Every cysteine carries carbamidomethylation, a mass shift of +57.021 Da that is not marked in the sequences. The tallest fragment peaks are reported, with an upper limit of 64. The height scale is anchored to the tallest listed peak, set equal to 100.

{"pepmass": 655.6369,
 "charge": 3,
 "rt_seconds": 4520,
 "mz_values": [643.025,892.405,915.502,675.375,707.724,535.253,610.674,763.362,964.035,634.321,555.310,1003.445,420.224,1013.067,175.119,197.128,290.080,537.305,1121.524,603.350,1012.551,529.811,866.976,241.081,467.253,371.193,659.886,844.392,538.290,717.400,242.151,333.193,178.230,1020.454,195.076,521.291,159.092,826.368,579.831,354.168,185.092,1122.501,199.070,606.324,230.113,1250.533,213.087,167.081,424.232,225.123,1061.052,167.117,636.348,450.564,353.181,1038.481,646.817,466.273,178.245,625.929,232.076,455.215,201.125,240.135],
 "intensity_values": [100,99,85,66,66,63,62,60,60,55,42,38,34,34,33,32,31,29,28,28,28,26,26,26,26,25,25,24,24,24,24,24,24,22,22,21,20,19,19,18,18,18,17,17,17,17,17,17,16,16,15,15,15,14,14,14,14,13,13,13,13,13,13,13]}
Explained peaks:
159.092,imm W
225.123,b2-NH3
242.151,b2
333.193,y2
353.181,b3-H2O
354.168,b3-NH3
371.193,b3
420.224,y3
466.273,b4-H2O
467.253,b4-NH3
535.253,y4
537.305,b5-H2O
538.290,b5-NH3
555.310,b5
634.321,y5
763.362,y6
826.368,b7-H2O
844.392,b7
892.405,y7
1003.445,y8-NH3
1020.454,y8
1121.524,y9
1250.533,y10
ID: QLELACETQEEVDSWK (confident)
Mods: only the fixed ones; Elemental formula: C83H129N21O32S; Monoisotopic mass: 1963.8833 Da; Mass error: +2.8 ppm; Matched intensity: 39%; Cleavages seen: 12 of 15; Source protein: Dynamin-1 (Dnm1, P39053); Neutral mass: 1963.889 Da; Residues whose order the peaks leave open: Q1-L2, L4-A5, W15-K16

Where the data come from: Organism(s): Mus musculus. Recorded for this sample: strain: C57; material: sensorimotor cortex homogenate; treatment: monomeric alpha-synuclein (control); time: 3 months post-injection; extract: phosphopeptide enrichment (PolyMAC). Enzyme used for proteolysis: trypsin. Run on Orbitrap Fusion Lumos, fragmented with HCD.